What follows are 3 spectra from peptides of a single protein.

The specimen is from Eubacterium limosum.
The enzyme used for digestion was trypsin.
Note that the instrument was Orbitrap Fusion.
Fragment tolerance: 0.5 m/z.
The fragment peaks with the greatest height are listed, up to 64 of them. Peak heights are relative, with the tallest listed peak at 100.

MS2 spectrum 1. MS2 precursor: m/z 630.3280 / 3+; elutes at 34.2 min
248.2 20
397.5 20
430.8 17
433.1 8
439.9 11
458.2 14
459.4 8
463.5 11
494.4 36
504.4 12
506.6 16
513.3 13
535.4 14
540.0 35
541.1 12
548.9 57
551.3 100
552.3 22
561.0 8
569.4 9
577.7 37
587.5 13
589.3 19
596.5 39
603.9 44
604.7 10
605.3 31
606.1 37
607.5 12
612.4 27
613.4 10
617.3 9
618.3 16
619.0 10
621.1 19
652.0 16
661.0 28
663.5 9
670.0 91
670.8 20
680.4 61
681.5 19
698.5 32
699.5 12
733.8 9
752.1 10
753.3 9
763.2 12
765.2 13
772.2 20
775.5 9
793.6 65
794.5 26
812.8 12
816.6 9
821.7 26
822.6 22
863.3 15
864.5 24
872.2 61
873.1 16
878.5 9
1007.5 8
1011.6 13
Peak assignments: 248.2 = y_2 +TK, 494.4 = y_4 +FV, 551.3 = y_5 +G, 680.4 = y_6 +E, 793.6 = y_7 +L, 864.5 = y_8 +A, 433.1 = y_8++, 1011.6 = y_9 +F, 506.6 = y_9++, 652.0 = y_11++ +YQ, 816.6 = y_14++ +TDI, 878.5 = b_7, 439.9 = b_7++, 513.3 = b_8++ +F, 548.9 = b_9++ +A, 605.3 = b_10++ +L, 670.0 = b_11++ +E, 698.5 = b_12++ +G, 772.2 = b_13++ +F, 821.7 = b_14++ +V, 872.2 = b_15++ +T, 569.4 = b_5-H2O, 1007.5 = b_8-H2O, 540.0 = b_9-H2O++, 596.5 = b_10-H2O++, 661.0 = b_11-H2O++, 587.5 = b_5 or y_15+++, 552.3 = y_5 iso1, 681.5 = y_6 iso1, 794.5 = y_7 iso1
Suggested sequence: EKTDIYQFALEGFVTK (0.99)

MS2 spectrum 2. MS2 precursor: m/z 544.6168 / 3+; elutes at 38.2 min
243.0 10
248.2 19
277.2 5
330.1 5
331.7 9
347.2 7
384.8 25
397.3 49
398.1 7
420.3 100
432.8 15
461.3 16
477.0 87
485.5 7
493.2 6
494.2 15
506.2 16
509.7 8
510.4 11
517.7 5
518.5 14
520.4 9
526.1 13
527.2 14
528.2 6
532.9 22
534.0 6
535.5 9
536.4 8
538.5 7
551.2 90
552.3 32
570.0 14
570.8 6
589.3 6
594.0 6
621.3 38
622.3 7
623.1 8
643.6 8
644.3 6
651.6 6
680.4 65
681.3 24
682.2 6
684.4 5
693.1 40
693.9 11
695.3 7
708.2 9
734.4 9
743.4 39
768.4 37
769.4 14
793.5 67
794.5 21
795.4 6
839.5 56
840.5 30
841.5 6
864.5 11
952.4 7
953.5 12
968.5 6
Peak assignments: 248.2 = y_2 +TK, 347.2 = y_3 +V, 494.2 = y_4 +F, 551.2 = y_5 +G, 680.4 = y_6 +E, 793.5 = y_7 +L, 397.3 = y_7++, 864.5 = y_8 +A, 432.8 = y_8++, 506.2 = y_9++ +F, 708.2 = y_12++ +IYQ, 330.1 = b_3 +TDI, 493.2 = b_4 +Y, 621.3 = b_5 +Q, 768.4 = b_6 +F, 384.8 = b_6++, 839.5 = b_7 +A, 420.3 = b_7++, 952.4 = b_8 +L, 477.0 = b_8++, 570.0 = b_10++ +EG, 693.1 = b_12++ +FV, 743.4 = b_13++ +T, 734.4 = b_13-H2O++, 643.6 = b_11++ or y_11-NH3++, 552.3 = y_5 iso1, 622.3 = b_5 iso1, 681.3 = y_6 iso1, 769.4 = b_6 iso1, 794.5 = y_7 iso1, 840.5 = b_7 iso1
Suggested sequence: TDIYQFALEGFVTK (0.99)

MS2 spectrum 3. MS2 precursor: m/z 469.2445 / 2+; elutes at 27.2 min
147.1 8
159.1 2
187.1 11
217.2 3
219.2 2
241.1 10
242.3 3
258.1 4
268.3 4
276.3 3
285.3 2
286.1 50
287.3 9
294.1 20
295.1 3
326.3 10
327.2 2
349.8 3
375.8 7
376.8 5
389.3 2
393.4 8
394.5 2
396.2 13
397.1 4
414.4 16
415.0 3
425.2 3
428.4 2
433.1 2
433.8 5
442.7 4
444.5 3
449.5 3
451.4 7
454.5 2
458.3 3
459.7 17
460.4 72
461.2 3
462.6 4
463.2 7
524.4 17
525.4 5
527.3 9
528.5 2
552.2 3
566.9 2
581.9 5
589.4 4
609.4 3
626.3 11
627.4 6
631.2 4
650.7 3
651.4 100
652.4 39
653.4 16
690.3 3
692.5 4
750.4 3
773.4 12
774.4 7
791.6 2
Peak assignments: 147.1 = y_1 +K, 294.1 = y_2 +F, 393.4 = y_3 +V, 524.4 = y_4 +M, 652.4 = y_5 +Q, 187.1 = b_2 +EG, 286.1 = b_3 +V, 414.4 = b_4 +Q, 276.3 = y_2-H2O, 268.3 = b_3-H2O, 396.2 = b_4-H2O, 527.3 = b_5-H2O, 626.3 = b_6-H2O, 773.4 = b_7-H2O, 159.1 = a_2, 258.1 = a_3, 460.4 = precursor-H2O++, 394.5 = y_3 iso1, 525.4 = y_4 iso1, 653.4 = y_5 iso1
Suggested sequence: EGVQMVFK (0.99)

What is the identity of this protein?
Protein GrpE (grpE, A0A6N3B3G3).

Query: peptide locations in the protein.
EKTDIYQFALEGFVTK (77-92), TDIYQFALEGFVTK (79-92), EGVQMVFK (117-124).

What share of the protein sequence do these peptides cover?
13% coverage, from 24 of 191 residues.